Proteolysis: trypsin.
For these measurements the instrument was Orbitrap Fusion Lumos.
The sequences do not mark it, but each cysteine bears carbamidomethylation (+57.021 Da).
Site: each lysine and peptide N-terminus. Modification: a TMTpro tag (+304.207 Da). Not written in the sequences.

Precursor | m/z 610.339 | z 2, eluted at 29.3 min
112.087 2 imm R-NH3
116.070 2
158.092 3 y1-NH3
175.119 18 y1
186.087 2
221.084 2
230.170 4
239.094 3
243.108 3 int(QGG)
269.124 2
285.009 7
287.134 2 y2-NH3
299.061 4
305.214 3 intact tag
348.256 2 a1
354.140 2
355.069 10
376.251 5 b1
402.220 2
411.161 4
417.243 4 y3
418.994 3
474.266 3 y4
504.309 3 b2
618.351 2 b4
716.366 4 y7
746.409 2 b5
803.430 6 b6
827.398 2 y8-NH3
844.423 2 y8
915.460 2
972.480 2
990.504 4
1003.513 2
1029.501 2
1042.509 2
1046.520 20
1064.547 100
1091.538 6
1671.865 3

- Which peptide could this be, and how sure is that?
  {"AQGGQGLER": "99%"}

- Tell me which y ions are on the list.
  y1, y3, y4, y7 and y8.

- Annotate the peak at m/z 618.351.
  Ion b4 is the peak at m/z 618.351: the first 4 residues (AQGG), charge 1+.